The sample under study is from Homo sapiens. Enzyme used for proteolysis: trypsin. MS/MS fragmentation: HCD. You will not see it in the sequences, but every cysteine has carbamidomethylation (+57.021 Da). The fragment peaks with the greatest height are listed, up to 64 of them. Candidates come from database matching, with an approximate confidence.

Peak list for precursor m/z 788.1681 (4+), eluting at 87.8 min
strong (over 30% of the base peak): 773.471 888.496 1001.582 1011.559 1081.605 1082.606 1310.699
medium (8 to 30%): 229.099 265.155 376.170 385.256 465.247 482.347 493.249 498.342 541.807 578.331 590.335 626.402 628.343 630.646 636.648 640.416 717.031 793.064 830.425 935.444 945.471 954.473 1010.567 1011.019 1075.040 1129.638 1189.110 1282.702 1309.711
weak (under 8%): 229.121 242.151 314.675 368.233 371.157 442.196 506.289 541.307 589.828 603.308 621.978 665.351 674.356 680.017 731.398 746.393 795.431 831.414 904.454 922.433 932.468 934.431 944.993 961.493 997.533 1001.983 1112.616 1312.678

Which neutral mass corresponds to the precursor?
Neutral mass = 4 × (m/z − 1.00728) = 3148.643 Da.

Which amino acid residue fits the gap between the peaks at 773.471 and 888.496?
The observed gap, 115.025, agrees with the residue mass of aspartate (D), 115.027.

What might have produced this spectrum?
{"IDVHLHDALGRPHQCGTIQLDFQLPLR": "99%"}

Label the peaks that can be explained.
ion	m/z
b2	229.121
ALG internal	242.151
y3-NH3	368.233
y3	385.256
b4	465.247
y4	498.342
b5	578.331
y5	626.402
b17³⁺	636.648
b18³⁺	674.356
b19³⁺	717.031
b13²⁺	731.398
y6	773.471
b21³⁺	793.064
b14²⁺	795.431
b7	830.425
y7	888.496
y15-H2O²⁺	904.454
b17-H2O²⁺	945.471
b17²⁺	954.473
y8	1001.582
b18²⁺	1011.019
b19²⁺	1075.040
y9-NH3	1112.616
y9	1129.638
b21²⁺	1189.110

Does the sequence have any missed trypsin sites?
None present.

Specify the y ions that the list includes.
y3, y4, y5, y6, y7, y8 and y9.